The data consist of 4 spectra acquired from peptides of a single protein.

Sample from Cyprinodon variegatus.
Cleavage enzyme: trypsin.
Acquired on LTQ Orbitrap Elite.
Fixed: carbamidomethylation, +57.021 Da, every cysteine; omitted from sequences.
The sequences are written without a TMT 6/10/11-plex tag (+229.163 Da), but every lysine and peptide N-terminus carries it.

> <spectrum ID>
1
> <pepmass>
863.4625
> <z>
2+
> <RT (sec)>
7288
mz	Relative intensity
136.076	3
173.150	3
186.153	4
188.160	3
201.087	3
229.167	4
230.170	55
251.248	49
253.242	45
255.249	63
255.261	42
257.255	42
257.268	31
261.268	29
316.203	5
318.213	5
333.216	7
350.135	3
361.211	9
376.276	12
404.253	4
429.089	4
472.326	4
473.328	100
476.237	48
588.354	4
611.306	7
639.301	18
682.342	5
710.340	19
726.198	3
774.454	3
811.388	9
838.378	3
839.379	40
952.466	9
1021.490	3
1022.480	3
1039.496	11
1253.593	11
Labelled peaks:
376.276  y1+
473.328  y2+
588.354  y3+
774.454  y5+
361.211  b1+
476.237  b2+
639.301  b3+
710.340  b4+
839.379  b5+
952.466  b6+
1039.496  b7+
1253.593  b9+
1021.490  b7-H2O+
333.216  a1+
611.306  a3+
682.342  a4+
811.388  a5+
201.087  int. AE
350.135  int. DYA
136.076  Imm-Y
230.170  intact tag
Assignment: MDYAEISVDPK (high, 99%)

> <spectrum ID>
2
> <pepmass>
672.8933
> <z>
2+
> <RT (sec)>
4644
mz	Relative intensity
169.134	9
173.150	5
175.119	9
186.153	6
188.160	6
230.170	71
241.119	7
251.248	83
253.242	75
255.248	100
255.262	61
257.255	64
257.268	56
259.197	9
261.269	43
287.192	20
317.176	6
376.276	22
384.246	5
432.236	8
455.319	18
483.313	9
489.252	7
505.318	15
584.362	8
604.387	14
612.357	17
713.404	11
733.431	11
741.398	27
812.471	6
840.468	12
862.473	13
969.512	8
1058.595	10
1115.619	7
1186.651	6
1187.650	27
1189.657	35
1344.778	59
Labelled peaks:
376.276  y1+
505.318  y2+
604.387  y3+
733.431  y4+
862.473  y5+
1058.595  y7+
287.192  b1+
384.246  b2+
483.313  b3+
612.357  b4+
741.398  b5+
840.468  b6+
969.512  b7+
259.197  a1+
455.319  a3+
584.362  a4+
713.404  a5+
812.471  a6+
1344.778  p+
230.170  intact tag
Assignment: GPVEEVEK (high, 99%)

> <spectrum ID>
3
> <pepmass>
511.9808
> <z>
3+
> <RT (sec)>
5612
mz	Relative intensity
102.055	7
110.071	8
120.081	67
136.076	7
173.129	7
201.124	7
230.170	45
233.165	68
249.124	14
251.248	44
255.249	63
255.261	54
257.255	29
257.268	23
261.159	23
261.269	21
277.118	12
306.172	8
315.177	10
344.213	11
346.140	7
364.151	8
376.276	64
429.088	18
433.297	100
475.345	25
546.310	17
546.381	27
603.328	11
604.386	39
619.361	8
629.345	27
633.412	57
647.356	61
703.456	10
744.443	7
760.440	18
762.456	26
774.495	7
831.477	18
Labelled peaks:
376.276  y1+
475.345  y2+
604.386  y3+
703.456  y4+
774.495  y5+
344.213  b1+
546.310  b3+
647.356  b4+
760.440  b5+
831.477  b6+
629.345  b4-H2O+
619.361  a4+
102.055  Imm-E
230.170  intact tag
Assignment: NTTTIAVEVK (high, 99%)

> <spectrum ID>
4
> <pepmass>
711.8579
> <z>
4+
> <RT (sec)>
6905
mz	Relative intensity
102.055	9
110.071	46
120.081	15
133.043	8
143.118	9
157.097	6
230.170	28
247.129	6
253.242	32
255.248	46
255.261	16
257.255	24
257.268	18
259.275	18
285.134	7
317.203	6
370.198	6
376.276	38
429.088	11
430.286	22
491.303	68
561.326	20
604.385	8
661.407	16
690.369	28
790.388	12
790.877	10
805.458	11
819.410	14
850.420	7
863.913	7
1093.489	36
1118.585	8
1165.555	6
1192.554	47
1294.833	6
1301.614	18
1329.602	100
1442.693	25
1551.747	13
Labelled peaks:
376.276  y1+
491.303  y2+
604.385  y3+
661.407  y4+
805.458  y6+
1118.585  y9+
317.203  b1+
430.286  b2+
561.326  b3+
690.369  b4+
819.410  b5+
1093.489  b8+
1192.554  b9+
1329.602  b10+
1442.693  b11+
790.388  b12++
863.913  b13++
1301.614  a10+
157.097  int. GV
285.134  int. HF
102.055  Imm-E
110.071  Imm-H
120.081  Imm-F
133.043  Imm-C(cam)
230.170  intact tag
Assignment: SIMEECGGVHIHFPSEGSGIDK (high, 99%)

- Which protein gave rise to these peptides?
  Vigilin (A0A3Q2GMX5).

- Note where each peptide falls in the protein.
  NTTTIAVEVK (295-304), MDYAEISVDPK (436-446), SIMEECGGVHIHFPSEGSGIDK (679-700), GPVEEVEK (705-712).

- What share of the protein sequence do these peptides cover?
  Residue count: 51 covered of 1270 total (4%).